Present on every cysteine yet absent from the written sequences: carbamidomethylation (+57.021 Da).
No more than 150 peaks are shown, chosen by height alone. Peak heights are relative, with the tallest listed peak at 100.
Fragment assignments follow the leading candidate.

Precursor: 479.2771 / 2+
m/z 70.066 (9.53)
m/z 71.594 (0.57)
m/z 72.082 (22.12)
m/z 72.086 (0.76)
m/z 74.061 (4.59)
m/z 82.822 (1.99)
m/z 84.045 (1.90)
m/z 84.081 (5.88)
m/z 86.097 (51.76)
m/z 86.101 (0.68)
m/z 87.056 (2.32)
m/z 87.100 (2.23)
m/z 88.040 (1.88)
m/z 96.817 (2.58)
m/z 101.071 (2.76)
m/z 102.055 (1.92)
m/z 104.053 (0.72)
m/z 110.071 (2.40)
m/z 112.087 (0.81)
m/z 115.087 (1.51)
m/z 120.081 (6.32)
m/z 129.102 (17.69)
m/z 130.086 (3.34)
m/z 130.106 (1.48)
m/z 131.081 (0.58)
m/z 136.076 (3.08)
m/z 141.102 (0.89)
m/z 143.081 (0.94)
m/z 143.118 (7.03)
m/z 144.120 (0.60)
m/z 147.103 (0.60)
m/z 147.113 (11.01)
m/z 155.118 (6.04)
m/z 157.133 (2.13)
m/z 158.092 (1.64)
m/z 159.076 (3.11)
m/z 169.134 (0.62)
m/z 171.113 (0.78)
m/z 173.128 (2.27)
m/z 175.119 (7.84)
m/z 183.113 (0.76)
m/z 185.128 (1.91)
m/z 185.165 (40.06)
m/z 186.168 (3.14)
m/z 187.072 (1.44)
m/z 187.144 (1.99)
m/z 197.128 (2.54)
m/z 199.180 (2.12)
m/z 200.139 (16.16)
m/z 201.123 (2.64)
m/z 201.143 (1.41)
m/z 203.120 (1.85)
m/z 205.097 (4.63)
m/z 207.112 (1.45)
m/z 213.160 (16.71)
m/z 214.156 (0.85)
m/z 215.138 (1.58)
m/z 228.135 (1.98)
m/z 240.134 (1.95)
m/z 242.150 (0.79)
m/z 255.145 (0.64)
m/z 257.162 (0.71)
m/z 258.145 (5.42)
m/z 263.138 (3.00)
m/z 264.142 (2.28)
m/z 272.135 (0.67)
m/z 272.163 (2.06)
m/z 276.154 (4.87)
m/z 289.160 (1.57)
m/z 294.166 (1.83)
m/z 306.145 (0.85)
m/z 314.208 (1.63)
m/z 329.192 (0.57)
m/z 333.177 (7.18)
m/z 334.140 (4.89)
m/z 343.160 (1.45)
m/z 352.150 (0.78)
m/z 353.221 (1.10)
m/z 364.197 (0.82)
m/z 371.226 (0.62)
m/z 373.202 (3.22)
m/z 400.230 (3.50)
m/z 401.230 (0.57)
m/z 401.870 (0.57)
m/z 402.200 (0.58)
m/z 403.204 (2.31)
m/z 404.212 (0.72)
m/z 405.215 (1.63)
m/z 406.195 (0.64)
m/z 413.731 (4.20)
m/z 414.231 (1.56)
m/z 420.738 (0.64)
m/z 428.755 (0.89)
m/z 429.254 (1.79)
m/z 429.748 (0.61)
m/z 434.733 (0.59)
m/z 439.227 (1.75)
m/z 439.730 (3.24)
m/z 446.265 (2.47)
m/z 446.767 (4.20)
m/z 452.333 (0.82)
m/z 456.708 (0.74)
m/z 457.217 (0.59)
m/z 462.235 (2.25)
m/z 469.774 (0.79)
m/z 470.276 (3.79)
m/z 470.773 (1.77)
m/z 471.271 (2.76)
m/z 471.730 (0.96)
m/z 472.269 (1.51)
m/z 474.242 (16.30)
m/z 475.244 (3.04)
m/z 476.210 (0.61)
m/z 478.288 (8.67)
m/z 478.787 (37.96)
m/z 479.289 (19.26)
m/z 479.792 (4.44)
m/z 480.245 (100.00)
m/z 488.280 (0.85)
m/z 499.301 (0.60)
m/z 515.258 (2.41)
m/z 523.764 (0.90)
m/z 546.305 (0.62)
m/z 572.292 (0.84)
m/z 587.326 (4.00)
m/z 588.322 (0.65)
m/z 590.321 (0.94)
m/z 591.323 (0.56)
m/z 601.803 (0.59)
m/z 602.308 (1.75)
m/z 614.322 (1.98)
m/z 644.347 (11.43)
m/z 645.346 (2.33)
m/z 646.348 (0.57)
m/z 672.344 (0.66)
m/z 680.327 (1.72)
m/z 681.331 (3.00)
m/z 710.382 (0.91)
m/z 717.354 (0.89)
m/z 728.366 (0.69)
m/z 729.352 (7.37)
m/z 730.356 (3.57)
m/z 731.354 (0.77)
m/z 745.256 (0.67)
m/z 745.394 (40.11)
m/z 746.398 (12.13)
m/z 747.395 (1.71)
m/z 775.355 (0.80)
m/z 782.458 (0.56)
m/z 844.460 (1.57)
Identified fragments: 72.082 [immonium V] | 74.061 [immonium T] | 86.097 [immonium L/I] | 87.056 [immonium N] | 87.100 [immonium L/I iso1] | 112.087 [immonium R-NH3] | 131.081 [TG-CO internal] | 143.118 [GI-CO internal] | 144.120 [GI-CO internal iso1] | 157.133 [IA-CO internal] | 158.092 [y1-NH3] | 159.076 [TG internal] | 171.113 [GI internal] | 173.128 [VT-CO internal] | 175.119 [y1] | 183.113 [VT-H2O internal] | 185.128 [IA internal] | 185.165 [a2] | 186.168 [a2 iso1] | 201.123 [VT internal] | 213.160 [b2] | 240.134 [VTG-H2O internal] | 242.150 [GIA internal] | 258.145 [VTG internal] | 272.135 [y2-NH3] | 289.160 [y2] | 294.166 [y5++] | 314.208 [b3] | 353.221 [b4-H2O] | 364.197 [y7-H2O++] | 371.226 [b4] | 373.202 [y7++] | 403.204 [y3] | 413.731 [y8-H2O++] | 414.231 [y8-H2O++ iso1] | 457.217 [y4-NH3] | 470.276 [precursor-H2O++] | 470.773 [precursor-H2O++ iso1] | 474.242 [y4] | 475.244 [y4 iso1] | 587.326 [y5] | 644.347 [y6] | 645.346 [y6 iso1] | 646.348 [y6 iso2] | 728.366 [y7-NH3] | 745.394 [y7] | 746.398 [y7 iso1] | 747.395 [y7 iso2] | 844.460 [y8]
Leading candidate: LVTGIANNR
Confidence: 99%
Alternatives: none
Modified residues: none | Elemental formula: C40H72N14O13 | Calculated mass: 956.5403 Da | Error: -0.7 ppm | Share of listed intensity explained: 44% | Observed mass: 956.540 Da | Residues whose order the peaks leave open: none

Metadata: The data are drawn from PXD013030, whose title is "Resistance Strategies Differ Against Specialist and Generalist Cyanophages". Experimental condition: organism: Synechococcus; treatment: uninfected. The proteins were cleaved with trypsin. Peptides were fragmented with HCD and the spectra were recorded on Q Exactive.